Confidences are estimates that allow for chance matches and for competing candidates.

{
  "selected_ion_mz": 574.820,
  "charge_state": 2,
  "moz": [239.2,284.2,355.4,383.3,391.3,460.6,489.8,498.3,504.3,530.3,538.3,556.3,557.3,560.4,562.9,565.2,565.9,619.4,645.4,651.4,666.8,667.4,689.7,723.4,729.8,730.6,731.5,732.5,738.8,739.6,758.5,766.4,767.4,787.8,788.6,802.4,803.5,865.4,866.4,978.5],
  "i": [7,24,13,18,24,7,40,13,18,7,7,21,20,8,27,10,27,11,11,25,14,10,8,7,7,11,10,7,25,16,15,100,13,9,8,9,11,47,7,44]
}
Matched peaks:
391.3,y3 +TDR
504.3,y4 +L
651.4,y5 +F
766.4,y6 +D
865.4,y7 +V
978.5,y8 +L
489.8,y8^2
284.2,b3 +VAL
383.3,b4 +V
498.3,b5 +D
645.4,b6 +F
758.5,b7 +L
355.4,a4
565.9,prec-H2O^2
767.4,y6 isotope
866.4,y7 isotope
Putative peptide: VALVDFLTDR 99%
Formula: C52H85N13O16
Calculated monoisotopic mass: 1147.6237 Da
Observed mass: 1147.625 Da
Order not fixed by the main ion series: V1-A2, T8-R10

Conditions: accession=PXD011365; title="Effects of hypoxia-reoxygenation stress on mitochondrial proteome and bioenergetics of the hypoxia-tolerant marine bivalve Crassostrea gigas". Sampled organism(s): Magallana gigas. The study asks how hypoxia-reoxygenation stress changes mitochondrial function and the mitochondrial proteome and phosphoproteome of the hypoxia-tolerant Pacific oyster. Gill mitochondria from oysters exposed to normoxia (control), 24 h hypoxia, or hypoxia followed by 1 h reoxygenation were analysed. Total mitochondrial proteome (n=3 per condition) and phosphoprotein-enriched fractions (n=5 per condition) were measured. Experimental condition: material: gill mitochondria; extract: phosphoprotein-enriched mitochondrial proteins. Peptides were generated by digestion with trypsin. Low-resolution MS/MS; allow 0.5 m/z on fragment masses.